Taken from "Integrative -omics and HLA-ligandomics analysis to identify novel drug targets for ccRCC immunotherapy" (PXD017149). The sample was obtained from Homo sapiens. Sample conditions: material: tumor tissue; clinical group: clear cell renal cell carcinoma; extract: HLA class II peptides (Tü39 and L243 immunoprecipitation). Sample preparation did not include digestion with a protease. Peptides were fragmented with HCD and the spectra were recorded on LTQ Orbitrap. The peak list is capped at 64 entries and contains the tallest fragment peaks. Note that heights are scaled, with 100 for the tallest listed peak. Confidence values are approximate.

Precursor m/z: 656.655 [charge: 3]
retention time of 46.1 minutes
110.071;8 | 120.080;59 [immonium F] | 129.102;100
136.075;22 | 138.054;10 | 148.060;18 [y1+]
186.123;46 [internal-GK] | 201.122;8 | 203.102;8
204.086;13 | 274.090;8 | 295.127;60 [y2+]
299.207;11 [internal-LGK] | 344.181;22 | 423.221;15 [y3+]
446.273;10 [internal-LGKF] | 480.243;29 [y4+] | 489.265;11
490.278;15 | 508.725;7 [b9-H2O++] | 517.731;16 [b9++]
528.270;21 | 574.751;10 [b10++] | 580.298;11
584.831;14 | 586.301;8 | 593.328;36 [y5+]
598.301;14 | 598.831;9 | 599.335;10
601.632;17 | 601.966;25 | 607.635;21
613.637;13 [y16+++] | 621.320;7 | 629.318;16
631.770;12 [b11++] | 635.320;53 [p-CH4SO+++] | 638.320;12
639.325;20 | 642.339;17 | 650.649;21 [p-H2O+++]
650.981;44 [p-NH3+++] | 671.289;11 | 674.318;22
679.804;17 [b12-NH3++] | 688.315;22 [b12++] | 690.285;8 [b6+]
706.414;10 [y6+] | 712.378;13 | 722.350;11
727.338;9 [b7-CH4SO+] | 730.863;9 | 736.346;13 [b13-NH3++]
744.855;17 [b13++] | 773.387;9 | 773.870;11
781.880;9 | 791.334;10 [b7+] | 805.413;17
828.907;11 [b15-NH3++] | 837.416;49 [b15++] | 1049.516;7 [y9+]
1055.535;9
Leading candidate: EGERAM[Oxidation]TKDNNLLGKFE, almost certain, 99%
Explained intensity: 53% | Stretches of unproven order: G2-M6